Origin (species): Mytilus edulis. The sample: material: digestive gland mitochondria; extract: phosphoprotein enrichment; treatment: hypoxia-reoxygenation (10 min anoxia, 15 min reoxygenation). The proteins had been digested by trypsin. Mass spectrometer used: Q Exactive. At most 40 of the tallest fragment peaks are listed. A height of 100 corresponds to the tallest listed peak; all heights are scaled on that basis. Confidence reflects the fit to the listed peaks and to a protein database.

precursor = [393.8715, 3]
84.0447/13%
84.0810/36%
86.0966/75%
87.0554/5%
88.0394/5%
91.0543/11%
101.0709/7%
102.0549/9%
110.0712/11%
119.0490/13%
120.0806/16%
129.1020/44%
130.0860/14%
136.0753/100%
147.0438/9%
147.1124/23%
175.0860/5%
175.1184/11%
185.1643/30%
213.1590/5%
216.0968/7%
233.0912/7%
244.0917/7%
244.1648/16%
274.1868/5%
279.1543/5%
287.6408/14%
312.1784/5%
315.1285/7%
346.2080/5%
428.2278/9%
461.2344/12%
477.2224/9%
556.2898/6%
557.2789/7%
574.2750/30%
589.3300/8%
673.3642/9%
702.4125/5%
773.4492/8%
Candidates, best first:
#1 YNEALKDAQK - 0.99
Calculated monoisotopic mass: 1178.5932 Da; Error: -0.4 ppm; Share of listed intensity explained: 63%; Bonds covered: 6 of 9; Protein match: FAAH2 (MEDL_12711, A0A8S3QMI2); Location: 71-80; Protein's organism: Mytilus edulis; Residues whose order the peaks leave open: Y1-E3, A8-Q9
Assigned peaks:
- 84.0447: immonium E-H2O
- 84.0810: immonium K-NH3
- 86.0966: immonium L/I
- 87.0554: immonium N
- 88.0394: immonium D
- 101.0709: immonium Q
- 102.0549: immonium E
- 129.1020: y1-H2O
- 130.0860: y1-NH3
- 136.0753: immonium Y
- 147.1124: y1
- 216.0968: int(NE-CO)
- 244.0917: int(NE)
- 315.1285: int(NEA)
- 346.2080: y3
- 461.2344: y4
- 589.3300: y5
- 702.4125: y6
- 773.4492: y7